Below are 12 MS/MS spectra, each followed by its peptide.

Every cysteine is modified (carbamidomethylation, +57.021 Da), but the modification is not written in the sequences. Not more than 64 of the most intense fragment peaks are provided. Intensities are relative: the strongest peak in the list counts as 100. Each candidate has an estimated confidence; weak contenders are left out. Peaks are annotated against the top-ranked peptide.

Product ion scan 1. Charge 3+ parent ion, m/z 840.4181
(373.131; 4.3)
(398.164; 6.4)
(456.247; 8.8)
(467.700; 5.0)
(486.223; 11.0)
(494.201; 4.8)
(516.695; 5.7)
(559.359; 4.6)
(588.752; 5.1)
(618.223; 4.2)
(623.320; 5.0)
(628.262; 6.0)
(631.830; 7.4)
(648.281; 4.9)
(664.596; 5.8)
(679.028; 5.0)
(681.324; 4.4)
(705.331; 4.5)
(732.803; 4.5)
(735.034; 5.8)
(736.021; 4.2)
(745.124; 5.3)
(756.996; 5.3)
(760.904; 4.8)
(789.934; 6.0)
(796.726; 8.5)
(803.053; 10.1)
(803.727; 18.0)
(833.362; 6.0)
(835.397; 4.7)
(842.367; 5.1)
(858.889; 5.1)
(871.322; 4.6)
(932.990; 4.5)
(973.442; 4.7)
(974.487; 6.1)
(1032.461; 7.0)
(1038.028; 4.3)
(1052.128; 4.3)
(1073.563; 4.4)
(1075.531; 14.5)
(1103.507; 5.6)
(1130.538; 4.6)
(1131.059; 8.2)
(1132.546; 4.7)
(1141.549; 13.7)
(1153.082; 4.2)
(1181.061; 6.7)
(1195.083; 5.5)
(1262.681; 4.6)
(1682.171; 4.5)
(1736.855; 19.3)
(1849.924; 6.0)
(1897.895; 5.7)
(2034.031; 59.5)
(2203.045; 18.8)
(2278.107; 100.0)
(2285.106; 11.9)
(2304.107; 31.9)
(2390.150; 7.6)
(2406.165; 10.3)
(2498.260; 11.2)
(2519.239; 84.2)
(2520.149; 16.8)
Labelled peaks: y21 = 2278.107, p = 2519.239, y19 = 2034.031, y16 = 1736.855, b4 = 486.223, y22 = 2406.165, internal PSISA = 456.247, y21-NH3^2+ = 1131.059, y12^2+ = 631.830, y17 = 1849.924, y22-NH3^2+ = 1195.083, y12-NH3^2+ = 623.320, y12 = 1262.681, y21-H2O^2+ = 1130.538
Candidate: IQEDPSLCGEKPSISAVTMELSK
Confidence: 0.90
PTMs: only the fixed ones
Protein match: COMM domain-containing protein 9 (Commd9, Q8K2Q0)

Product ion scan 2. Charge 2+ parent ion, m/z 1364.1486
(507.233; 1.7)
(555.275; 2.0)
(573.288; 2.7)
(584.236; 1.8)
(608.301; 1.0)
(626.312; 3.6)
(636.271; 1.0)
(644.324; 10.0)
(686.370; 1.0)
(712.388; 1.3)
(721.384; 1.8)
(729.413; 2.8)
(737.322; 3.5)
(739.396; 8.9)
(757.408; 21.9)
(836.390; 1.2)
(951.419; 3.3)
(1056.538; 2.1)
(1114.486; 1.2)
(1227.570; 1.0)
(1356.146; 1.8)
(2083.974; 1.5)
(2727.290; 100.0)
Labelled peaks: p = 2727.290, b8 = 757.408, b7 = 644.324, b8-H2O = 739.396, b7-H2O = 626.312, y6 = 737.322, y8 = 951.419, a8 = 729.413, b6 = 573.288, b11 = 1056.538, b6-H2O = 555.275, y4 = 507.233, y18 = 2083.974, y7 = 836.390, y9 = 1114.486, y10 = 1227.570, y5 = 636.271
Candidate: GAETTLALPMASDLELYDVTENSMR
Confidence: 0.90
PTMs: none
Protein match: Collagen alpha-1(XIV) chain (Col14a1, Q80X19)

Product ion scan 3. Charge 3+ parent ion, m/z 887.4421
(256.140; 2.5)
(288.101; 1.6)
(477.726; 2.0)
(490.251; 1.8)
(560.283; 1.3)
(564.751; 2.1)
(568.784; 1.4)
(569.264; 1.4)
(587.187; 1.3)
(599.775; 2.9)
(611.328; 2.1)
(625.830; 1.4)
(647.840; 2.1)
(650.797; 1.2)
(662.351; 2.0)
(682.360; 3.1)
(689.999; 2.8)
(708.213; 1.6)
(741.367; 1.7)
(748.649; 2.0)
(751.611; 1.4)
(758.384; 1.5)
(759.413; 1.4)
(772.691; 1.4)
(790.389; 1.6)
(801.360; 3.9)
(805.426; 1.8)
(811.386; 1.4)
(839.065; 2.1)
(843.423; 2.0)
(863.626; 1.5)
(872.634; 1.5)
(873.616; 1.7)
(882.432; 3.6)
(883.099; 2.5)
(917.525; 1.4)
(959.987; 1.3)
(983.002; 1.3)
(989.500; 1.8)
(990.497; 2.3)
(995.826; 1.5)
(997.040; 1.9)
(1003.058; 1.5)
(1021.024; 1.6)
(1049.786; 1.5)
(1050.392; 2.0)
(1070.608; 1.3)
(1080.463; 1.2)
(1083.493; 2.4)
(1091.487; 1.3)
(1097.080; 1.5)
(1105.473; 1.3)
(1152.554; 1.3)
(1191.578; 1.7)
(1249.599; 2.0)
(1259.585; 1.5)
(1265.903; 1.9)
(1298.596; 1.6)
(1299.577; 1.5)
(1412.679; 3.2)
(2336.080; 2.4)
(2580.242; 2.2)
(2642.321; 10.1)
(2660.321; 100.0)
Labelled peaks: p = 2660.321, y8 = 1083.493, y19 = 2336.080, b9 isotope = 990.497, b9 = 989.500, y10 = 1298.596, b10^2+ = 568.784, y4 = 569.264
Candidate: KPVEGYDISFLITNFHTEQMYK
Confidence: 0.90
PTMs: none
Protein match: Actin-related protein 2/3 complex subunit 4 (Arpc4, P59999)

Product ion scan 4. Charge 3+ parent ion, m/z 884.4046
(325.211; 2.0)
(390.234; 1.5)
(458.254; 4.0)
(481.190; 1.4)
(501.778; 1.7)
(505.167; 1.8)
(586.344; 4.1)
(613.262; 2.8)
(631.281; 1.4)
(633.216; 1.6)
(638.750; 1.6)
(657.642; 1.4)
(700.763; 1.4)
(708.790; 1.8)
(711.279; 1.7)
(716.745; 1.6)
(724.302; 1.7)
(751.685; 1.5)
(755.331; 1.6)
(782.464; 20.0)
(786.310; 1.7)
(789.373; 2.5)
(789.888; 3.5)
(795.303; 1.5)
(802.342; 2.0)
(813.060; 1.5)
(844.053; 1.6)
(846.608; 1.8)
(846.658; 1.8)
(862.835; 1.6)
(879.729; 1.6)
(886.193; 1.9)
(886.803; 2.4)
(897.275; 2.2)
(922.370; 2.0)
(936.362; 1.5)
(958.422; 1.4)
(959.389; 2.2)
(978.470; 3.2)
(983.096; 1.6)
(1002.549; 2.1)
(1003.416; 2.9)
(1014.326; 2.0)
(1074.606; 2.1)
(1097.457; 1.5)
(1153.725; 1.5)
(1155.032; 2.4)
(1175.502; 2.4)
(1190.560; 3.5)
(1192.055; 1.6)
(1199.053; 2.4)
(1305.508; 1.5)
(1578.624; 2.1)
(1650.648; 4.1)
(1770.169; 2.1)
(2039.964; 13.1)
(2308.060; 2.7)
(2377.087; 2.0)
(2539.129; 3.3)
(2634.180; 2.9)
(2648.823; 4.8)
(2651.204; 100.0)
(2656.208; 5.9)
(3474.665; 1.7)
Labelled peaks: p = 2651.204, y6 = 782.464, y4 = 586.344, y3 = 458.254, b9 = 1003.416, b5 = 613.262, y13^2+ = 789.373, b11 = 1175.502, y8 = 1002.549, b14 = 1578.624, y8^2+ = 501.778
Candidate: LCAHMSAMTATCQDAGYPVKPWR
Confidence: 0.90
PTMs: only the fixed ones

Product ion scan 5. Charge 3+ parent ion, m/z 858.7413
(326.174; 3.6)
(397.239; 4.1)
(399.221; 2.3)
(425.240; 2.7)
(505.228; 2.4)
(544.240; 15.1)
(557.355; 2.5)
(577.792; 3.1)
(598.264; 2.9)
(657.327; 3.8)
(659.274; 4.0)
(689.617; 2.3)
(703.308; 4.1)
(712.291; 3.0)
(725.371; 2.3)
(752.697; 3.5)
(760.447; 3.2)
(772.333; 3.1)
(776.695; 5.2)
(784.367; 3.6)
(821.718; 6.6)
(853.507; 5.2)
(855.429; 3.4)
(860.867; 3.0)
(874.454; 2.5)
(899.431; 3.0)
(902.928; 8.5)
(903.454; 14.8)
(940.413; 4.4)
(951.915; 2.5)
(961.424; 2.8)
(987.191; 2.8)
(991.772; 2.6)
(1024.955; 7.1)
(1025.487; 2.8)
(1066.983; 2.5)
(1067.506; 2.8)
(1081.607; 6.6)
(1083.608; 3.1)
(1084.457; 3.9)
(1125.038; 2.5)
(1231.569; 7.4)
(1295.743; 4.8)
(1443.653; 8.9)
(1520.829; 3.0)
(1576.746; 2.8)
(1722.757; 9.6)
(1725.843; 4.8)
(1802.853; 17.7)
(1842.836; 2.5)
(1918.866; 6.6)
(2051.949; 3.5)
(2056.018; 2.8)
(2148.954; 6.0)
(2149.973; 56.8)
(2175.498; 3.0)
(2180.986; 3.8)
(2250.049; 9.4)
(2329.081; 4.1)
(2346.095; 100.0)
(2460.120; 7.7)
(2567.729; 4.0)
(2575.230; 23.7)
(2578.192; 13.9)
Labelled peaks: y20 = 2346.095, y18 = 2149.973, y15 = 1802.853, internal PVTMD = 544.240, y8 = 903.454, y17^2+ = 1024.955, y20-NH3 = 2329.081, b6 = 657.327, b3 = 326.174, b13^2+ = 772.333, y13 = 1576.746, b4 = 425.240, y18-NH3^2+ = 1066.983, y19^2+ = 1125.038
Candidate: IDPVTMDPEKPCCKPSWGESLK
Confidence: 0.90
PTMs: only the fixed ones
Protein match: Dynein axonemal heavy chain 8 (Dnah8, Q91XQ0)

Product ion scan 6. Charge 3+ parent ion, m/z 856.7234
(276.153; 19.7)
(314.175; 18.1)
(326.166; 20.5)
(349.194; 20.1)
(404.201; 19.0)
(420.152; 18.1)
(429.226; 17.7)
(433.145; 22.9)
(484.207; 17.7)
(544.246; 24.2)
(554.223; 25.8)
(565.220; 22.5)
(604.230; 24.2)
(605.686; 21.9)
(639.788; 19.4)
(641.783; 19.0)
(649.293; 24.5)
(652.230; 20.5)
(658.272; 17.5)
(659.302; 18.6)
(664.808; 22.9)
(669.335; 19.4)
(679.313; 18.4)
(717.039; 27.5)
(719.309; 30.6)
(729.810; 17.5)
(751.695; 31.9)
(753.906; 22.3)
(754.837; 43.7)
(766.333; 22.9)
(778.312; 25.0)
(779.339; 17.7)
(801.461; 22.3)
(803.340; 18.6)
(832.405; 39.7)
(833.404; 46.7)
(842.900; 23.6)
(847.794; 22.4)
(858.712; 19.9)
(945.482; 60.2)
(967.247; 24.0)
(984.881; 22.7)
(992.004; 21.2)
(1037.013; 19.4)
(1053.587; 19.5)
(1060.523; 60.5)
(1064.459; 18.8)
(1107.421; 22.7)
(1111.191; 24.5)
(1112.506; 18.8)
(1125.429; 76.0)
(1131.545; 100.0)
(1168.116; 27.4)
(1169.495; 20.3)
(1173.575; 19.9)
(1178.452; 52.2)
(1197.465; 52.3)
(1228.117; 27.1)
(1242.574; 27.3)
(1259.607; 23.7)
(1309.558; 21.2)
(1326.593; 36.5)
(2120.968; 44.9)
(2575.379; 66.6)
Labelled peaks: y10 = 1131.545, b9 = 1125.429, y9 = 1060.523, y8 = 945.482, b10-H2O = 1178.452, b13^2+ = 754.837, y7 = 832.405, b12^2+ = 719.309, y11-NH3 = 1242.574, b9-H2O^2+ = 554.223, b6 = 778.312, b5 = 649.293, y11 = 1259.607, b9-H2O = 1107.421, b11 = 1309.558, y2 = 276.153, b14-H2O^2+ = 803.340
Candidate: EKDFEETMDALQADIDQLEAEK
Confidence: 0.90
PTMs: none
Protein match: Dynactin subunit 1 (Dctn1, O08788)

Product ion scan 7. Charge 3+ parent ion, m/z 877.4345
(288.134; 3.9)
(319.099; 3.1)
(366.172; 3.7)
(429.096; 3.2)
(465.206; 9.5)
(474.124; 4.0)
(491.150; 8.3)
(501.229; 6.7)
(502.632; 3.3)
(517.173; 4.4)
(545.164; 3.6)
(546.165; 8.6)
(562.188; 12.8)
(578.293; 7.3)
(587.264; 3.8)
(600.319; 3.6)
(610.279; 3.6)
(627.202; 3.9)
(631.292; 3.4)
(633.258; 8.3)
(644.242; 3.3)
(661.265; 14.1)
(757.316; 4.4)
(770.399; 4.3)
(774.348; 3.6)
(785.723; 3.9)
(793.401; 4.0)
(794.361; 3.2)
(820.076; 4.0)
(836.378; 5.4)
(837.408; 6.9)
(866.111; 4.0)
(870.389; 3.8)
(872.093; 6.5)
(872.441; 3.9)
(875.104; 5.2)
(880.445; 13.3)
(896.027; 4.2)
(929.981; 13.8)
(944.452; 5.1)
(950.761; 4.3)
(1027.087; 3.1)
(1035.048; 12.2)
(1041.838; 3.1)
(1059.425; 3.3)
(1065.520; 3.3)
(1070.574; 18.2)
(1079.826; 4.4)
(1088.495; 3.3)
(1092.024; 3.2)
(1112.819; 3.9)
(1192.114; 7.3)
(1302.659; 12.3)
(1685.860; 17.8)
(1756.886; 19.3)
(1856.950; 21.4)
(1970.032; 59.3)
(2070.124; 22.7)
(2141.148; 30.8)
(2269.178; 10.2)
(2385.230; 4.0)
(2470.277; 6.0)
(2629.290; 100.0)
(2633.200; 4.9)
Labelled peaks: y18 = 1970.032, y17 = 1856.950, y20^2+ = 1070.574, b6 = 661.265, b5 = 562.188, y19^2+ = 1035.048, y21 = 2269.178, y4 = 465.206, a6 = 633.258, b4 = 491.150, y22^2+ = 1192.114, y5 = 578.293, y23 = 2470.277, b9 = 944.452, b7-NH3 = 757.316, y14^2+ = 793.401, b4-NH3 = 474.124, b16^2+ = 870.389, b5-NH3 = 545.164, b7 = 774.348, b6-NH3 = 644.242
Candidate: CSNEAVLVATFHPTDPSLLITCGK
Confidence: 0.99
PTMs: only the fixed ones
Protein match: Echinoderm microtubule-associated protein-like 2 (Eml2, Q7TNG5)

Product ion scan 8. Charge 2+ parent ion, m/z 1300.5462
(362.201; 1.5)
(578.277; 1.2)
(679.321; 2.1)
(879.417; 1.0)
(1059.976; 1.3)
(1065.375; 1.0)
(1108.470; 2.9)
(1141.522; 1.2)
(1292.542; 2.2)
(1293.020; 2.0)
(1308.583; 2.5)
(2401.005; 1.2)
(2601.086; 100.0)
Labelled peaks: y10 = 1108.470, y12 = 1308.583, y6 = 679.321, y3 = 362.201, y5 = 578.277, b10 = 1065.375
Candidate: NSAGQAECSCQVTVDDAQTSENTK
Confidence: 0.90
PTMs: only the fixed ones
Protein match: Myosin light chain kinase, smooth muscle (Mylk, Q6PDN3)

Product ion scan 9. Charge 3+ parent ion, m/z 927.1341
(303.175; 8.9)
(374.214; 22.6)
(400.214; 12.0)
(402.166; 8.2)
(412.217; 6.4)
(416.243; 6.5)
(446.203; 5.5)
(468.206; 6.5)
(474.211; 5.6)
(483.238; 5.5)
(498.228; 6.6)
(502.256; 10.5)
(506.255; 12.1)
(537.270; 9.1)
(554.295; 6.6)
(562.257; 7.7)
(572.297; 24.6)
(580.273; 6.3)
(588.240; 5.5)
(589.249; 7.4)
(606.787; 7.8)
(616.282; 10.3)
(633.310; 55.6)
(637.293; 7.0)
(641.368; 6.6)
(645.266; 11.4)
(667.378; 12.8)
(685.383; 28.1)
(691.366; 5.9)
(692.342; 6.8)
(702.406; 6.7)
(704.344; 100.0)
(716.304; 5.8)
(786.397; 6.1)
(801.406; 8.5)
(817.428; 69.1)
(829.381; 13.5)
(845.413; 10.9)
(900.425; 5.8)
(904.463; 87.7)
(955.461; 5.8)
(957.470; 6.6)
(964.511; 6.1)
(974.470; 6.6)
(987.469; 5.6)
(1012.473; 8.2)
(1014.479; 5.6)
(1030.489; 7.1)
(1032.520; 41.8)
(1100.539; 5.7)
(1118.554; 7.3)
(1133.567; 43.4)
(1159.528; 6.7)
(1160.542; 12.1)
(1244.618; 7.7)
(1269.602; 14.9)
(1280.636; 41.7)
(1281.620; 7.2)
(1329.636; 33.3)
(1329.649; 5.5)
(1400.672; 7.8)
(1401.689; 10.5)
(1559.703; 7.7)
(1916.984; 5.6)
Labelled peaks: y6 = 704.344, y8 = 904.463, y7 = 817.428, y5 = 633.310, y10 = 1133.567, y9 = 1032.520, y11 = 1280.636, b7 = 685.383, b6 = 572.297, y3 = 374.214, b7-H2O = 667.378, internal LSQA = 400.214, b8 = 845.413, y5-NH3 = 616.282, y2 = 303.175, b10-H2O = 1012.473, b14 = 1400.672, b10 = 1030.489, b11 = 1159.528, b6-H2O = 554.295, b9-H2O = 955.461, b13 = 1329.649
Candidate: ATLSQALCQGELGAVFTQSLAQMAQR
Confidence: 0.99
PTMs: only the fixed ones
Protein match: IQ domain-containing protein N (Iqcn, A0A1D5RMD1)

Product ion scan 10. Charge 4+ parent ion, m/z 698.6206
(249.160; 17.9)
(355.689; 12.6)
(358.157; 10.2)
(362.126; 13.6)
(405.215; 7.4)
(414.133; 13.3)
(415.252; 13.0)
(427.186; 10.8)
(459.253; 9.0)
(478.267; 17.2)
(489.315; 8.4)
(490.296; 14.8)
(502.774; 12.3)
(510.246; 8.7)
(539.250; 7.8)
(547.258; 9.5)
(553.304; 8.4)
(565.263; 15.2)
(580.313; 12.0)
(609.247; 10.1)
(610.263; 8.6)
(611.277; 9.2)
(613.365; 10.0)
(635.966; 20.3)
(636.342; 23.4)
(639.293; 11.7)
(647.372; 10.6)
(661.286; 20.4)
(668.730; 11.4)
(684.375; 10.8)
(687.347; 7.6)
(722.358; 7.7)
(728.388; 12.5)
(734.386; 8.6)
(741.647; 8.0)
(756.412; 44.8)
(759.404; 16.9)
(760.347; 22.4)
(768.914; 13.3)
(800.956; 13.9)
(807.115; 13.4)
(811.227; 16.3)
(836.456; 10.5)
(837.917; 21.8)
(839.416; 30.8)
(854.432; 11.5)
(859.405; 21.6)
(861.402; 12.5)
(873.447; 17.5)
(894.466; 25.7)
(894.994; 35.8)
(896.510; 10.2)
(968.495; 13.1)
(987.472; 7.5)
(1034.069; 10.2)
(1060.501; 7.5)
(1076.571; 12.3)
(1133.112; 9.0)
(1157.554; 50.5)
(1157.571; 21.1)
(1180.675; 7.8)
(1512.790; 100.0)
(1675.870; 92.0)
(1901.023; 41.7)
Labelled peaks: y13^2+ = 756.412, y16 = 1901.023, y15^2+ = 894.466, y6 = 859.405, y9 = 1157.571, b8-H2O = 873.447, b7 = 728.388, b3 = 358.157, b5-H2O = 510.246, y5 = 722.358, y7 = 987.472
Candidate: LDEAVISYILYGALLGLQHLHCHR
Confidence: 0.90
PTMs: only the fixed ones
Protein match: Myosin-IIIb (Myo3b, Q1EG27)

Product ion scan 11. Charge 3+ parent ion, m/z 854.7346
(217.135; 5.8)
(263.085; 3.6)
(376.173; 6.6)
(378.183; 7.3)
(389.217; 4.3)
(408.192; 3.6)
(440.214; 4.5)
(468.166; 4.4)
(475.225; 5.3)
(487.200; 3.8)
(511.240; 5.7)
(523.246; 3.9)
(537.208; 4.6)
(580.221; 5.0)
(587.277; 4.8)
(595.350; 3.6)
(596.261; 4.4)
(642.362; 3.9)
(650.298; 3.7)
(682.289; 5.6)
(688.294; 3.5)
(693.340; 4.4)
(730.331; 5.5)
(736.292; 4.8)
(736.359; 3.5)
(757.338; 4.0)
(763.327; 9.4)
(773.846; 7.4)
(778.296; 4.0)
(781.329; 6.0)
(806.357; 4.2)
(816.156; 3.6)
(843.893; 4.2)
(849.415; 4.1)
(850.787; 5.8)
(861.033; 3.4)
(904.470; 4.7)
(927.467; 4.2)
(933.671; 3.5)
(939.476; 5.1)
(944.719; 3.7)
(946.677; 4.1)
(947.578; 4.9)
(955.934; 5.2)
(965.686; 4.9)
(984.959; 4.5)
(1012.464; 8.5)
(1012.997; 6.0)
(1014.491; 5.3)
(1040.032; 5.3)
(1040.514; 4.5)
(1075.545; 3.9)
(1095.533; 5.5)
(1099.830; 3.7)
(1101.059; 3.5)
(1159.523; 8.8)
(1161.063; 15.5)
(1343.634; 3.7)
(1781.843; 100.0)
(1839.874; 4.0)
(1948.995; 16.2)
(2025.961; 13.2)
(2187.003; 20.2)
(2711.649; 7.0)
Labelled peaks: y17 = 1781.843, y22 = 2187.003, b8-H2O = 763.327, y23^2+ = 1159.523, y21^2+ = 1012.464, b3 = 376.173, b8 = 781.329, a2 = 217.135, internal PPSSAF = 587.277, y10-H2O = 1040.514, internal PPSSA = 440.214, b5 = 596.261, y6 = 642.362
Candidate: IMMYGGGAPPSSAFHDSVDSISHAK
Confidence: 0.90
PTMs: none
Protein match: Alpha-2-macroglobulin-like protein 1 (A2ml1, Q3UU35)

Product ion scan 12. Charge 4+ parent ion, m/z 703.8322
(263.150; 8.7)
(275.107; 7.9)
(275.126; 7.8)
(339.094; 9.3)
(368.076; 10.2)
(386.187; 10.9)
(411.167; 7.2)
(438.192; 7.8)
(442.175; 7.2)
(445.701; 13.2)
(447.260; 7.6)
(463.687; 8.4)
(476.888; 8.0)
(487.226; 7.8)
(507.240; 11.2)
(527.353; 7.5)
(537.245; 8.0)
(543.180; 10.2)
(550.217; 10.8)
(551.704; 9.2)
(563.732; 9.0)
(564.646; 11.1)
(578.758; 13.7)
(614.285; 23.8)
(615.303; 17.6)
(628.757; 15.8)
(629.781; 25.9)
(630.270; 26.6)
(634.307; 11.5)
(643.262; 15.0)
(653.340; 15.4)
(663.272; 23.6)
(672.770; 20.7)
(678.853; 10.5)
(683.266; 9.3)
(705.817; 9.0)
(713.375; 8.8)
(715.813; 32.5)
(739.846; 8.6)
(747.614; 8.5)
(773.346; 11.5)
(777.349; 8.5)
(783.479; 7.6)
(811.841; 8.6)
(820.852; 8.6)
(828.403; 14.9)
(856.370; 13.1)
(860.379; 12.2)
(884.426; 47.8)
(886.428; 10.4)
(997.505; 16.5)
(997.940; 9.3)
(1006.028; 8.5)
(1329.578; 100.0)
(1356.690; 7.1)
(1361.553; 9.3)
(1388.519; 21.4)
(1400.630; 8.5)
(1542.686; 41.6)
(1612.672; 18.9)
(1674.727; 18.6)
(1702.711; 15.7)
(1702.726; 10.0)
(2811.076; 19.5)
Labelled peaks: b11 = 1329.578, y7 = 884.426, b13 = 1542.686, b10^2+ = 629.781, y4 = 614.285, a14 = 1674.727, y8 = 997.505, b14 = 1702.711, b12-H2O^2+ = 705.817, y5 = 713.375, b12^3+ = 476.888, b2 = 275.126
Candidate: HHLTSCHQEQAVNCLLGNVFYER
Confidence: 0.90
PTMs: only the fixed ones
Protein match: Glycogen debranching enzyme (Agl, F8VPN4)

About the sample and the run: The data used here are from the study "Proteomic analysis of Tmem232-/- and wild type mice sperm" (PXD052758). The sample was prepared from Mus musculus. Proteins were digested with trypsin. Instrument used: timsTOF Pro. Fragment peaks have been charge-reduced to 1+ wherever their charge could be determined.